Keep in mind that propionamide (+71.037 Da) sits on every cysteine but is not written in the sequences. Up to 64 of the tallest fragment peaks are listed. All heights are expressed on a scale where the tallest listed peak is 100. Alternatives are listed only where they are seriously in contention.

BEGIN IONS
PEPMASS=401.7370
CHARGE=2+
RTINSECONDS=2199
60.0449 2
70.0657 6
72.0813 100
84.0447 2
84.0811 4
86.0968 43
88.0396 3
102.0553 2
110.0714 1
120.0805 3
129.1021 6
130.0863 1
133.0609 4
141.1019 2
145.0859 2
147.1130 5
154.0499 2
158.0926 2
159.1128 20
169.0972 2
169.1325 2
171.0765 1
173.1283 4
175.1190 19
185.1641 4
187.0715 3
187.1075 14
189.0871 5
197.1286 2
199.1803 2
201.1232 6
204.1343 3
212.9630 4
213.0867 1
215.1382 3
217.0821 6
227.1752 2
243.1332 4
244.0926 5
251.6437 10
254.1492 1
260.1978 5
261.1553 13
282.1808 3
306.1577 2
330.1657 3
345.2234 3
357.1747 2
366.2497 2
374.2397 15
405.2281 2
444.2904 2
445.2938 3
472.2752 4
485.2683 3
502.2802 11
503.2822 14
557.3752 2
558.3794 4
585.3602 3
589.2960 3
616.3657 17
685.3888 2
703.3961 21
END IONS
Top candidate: VSLELGGK
Conf.: confident, 99%
Chemical formula: C35H63N9O12 | Error: -0.2 ppm | Explained intensity: 70% | Precursor neutral mass: 801.459 Da | Residues the ladder does not order: none
Fragment annotation: 147.1130 y(1), 204.1343 y(2), 261.1553 y(3), 374.2397 y(4), 503.2822 y(5), 616.3657 y(6), 703.3961 y(7), 187.1075 b(2), 129.1021 y(1)-H2O, 130.0863 y(1)-NH3, 485.2683 y(5)-H2O, 685.3888 y(7)-H2O, 169.0972 b(2)-H2O, 282.1808 b(3)-H2O, 159.1128 a(2), 173.1283 int SL-CO, 201.1232 int SL, 215.1382 int LE-CO, 243.1332 int LE, 330.1657 int SLE, 357.1747 int ELGG, 60.0449 immonium S, 72.0813 immonium V, 84.0447 immonium E-H2O, 84.0811 immonium K-NH3, 86.0968 immonium L/I, 102.0553 immonium E

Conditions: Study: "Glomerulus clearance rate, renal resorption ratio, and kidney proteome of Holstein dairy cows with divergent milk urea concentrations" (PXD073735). Sample from Bos taurus. The sample: strain: German Holstein; material: kidney cortex and medulla; medium: total mixed ration, 15% crude protein. Digested with trypsin. Analysis was carried out on Q Exactive HF.